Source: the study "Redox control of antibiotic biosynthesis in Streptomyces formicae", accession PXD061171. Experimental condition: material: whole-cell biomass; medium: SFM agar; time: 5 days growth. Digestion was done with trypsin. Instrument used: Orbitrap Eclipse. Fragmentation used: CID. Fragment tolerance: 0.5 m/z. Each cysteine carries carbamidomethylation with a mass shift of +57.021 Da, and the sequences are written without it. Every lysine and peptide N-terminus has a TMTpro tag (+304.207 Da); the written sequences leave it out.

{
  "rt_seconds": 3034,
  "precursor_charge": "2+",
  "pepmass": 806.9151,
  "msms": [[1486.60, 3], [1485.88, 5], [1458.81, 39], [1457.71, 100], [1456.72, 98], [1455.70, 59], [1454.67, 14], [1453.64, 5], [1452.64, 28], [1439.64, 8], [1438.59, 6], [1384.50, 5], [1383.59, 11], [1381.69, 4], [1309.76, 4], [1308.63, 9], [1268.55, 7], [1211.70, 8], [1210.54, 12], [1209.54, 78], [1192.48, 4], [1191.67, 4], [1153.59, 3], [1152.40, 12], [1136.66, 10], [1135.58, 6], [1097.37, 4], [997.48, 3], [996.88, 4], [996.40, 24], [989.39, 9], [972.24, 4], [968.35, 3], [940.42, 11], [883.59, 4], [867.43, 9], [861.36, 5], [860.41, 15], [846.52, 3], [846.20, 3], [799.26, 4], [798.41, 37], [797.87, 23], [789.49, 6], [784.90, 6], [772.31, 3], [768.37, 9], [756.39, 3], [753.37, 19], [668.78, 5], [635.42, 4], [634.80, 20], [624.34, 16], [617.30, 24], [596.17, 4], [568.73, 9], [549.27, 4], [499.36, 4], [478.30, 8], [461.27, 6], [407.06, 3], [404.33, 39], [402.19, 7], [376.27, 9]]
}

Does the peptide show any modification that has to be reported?
No, nothing to report.

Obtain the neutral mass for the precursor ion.
Taking the proton mass 1.00728 off the m/z and then multiplying by 2 gives 1611.816 Da.

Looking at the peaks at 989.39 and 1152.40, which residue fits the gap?
The separation is 163.01, consistent with tyrosine (Y) at residue mass 163.06.

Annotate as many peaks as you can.
1209.54 (y11), 404.33 (b1), 617.30 (y6), 996.40 (b6), 797.87 (p-H2O^2+), 753.37 (b4), 624.34 (b3), 860.41 (y8), 1152.40 (y10), 1210.54 (y11 M+1), 376.27 (a1), 867.43 (b5), 989.39 (y9), 402.19 (y4), 1268.55 (b9), 1438.59 (b11), 461.27 (b2), 861.36 (y8 M+1), 1381.69 (b10), 1153.59 (y10 M+1)

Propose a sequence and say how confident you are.
VGYENETNGLGR
How sure: firm, 99%
Could also be: none found

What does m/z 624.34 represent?
The peak at m/z 624.34 comes from b3, that is, the first 3 residues (VGY), charge 1+.

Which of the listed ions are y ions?
y4, y6, y8, y9, y10 and y11.

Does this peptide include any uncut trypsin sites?
There are none.

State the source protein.
Large secreted protein (KY5_7925, A0A291QN84), residues 361 to 372.